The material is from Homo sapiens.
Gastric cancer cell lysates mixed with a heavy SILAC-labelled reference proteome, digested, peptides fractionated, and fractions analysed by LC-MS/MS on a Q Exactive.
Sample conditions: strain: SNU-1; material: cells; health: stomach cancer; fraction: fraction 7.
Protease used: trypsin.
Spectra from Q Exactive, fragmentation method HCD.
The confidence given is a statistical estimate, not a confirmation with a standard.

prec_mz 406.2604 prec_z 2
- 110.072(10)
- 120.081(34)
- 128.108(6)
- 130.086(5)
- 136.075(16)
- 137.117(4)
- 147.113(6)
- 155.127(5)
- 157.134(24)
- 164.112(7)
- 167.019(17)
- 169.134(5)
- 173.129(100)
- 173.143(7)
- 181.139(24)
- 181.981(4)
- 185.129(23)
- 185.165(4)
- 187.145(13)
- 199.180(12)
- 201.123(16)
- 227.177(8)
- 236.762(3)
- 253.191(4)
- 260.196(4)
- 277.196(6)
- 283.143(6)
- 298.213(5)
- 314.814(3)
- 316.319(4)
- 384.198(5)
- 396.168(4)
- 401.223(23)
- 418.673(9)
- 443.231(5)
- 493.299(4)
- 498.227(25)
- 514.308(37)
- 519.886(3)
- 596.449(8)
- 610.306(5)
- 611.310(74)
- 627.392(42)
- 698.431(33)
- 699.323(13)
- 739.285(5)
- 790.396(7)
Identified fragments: y1 +R(+6.02) = 181.139, y3 +GY = 401.223, y4 +L = 514.308, y5 +I = 627.392, y6 +A = 698.431, b2 +IA = 185.129, b3 +I = 298.213, y1-17 = 164.112, y3-17 = 384.198, a2 = 157.134, Y immonium = 136.075
Ranking:
* IAILGYR(+6.02) (confidence 99%)
Chemical formula: C32[13C]6H64N10O9
Theoretical neutral mass: 810.5059 Da
Precursor error: +0.4 ppm
Intensity explained: 35%
Bonds covered: 5 of 6
Precursor neutral mass: 810.506 Da